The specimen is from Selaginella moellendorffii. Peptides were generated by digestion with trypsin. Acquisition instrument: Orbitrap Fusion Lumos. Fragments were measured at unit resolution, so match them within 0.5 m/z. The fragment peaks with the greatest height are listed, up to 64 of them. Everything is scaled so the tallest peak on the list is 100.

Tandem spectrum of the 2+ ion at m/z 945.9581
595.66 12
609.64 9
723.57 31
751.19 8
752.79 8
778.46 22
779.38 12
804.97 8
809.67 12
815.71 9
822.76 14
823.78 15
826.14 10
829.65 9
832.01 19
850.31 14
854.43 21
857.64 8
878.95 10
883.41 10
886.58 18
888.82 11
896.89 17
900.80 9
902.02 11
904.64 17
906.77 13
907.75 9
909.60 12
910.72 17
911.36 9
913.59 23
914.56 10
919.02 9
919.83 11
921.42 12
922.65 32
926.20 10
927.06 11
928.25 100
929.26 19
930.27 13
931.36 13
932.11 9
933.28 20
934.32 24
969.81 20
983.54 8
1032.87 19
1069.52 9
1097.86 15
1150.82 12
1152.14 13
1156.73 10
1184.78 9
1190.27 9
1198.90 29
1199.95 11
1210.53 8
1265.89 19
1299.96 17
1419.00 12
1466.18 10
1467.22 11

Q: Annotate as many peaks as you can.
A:
595.66 y5
723.57 y6 +Q
822.76 y7 +V
969.81 y8 +F
1097.86 y9 +Q
1198.90 y10 +T
1299.96 y11 +T
815.71 y14++ +DTN
922.65 b9
904.64 b9-H2O
1150.82 b11-H2O
1199.95 y10 M+1

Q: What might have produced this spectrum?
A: SSSDTNTTQFVQSFITK
Conf.: 0.99
Not ruled out: none close

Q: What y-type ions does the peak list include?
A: y5, y6, y7, y8, y9, y10, y11 and y14.

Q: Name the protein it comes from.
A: SEC7 domain-containing protein (SELMODRAFT_268744, D8SJM0), residues 259 to 275 (shared; other genes: 1).

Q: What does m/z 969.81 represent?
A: What appears at m/z 969.81 is y8, namely the last 8 residues (FVQSFITK), charge 1+.